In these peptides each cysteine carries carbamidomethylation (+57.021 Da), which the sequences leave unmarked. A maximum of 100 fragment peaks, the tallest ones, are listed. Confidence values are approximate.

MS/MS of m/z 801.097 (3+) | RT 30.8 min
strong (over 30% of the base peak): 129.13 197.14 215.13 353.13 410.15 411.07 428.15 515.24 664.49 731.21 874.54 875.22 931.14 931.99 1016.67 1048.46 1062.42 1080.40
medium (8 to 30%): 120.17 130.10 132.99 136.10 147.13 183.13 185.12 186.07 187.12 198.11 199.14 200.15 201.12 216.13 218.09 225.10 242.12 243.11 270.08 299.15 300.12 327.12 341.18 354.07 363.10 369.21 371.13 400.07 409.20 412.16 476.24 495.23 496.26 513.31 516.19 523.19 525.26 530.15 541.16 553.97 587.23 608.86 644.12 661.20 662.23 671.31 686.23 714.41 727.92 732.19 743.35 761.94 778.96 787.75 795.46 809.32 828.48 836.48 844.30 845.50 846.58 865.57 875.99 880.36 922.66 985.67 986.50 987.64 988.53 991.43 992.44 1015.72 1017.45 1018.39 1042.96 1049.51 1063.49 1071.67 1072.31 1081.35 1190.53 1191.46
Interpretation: EIQGIIGTYVHQAFISEPSLAK
Posterior probability: 99%
Molecular formula: C110H173N27O33
Calculated mass: 2400.2689 Da
Explained intensity: 42%
Bond coverage: 15 of 21
Taxon: Drosophila melanogaster
Precursor neutral mass: 2400.269 Da
Assigned peaks: immonium F (120.17), y1-H2O (129.13), immonium Y (136.10), y1 (147.13), a2 (215.13), y2 (218.09), b2-H2O (225.10), b2 (243.11), b3-H2O (353.13), b3-H2O+i (354.07), b3 (371.13), b4-H2O (410.15), b4 (428.15), y5 (515.24), y5+i (516.19), b5-H2O (523.19), b5 (541.16), y6 (644.12), y12²⁺ (664.49), y7 (731.21), y8 (844.30), y16²⁺ (874.54), y17²⁺ (931.14), y18²⁺ (987.64), y9 (991.43), y10 (1062.42), y20²⁺ (1080.40), y11 (1190.53)

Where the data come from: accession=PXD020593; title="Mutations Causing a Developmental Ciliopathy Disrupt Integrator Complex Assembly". The study's record names Drosophila melanogaster and Homo sapiens. Nuclear extracts, anti-FLAG agarose immunoprecipitation, S-Trap digestion with trypsin; nanoLC-MS/MS on C18 PepMap column, Orbitrap Fusion, positive mode top-speed DDA with ion-trap CID MS/MS, label free. Sample conditions: strain: S2. The peptides result from digestion with trypsin. The peptides were measured on Orbitrap Fusion. MS2 resolution: low (0.5 m/z tolerance).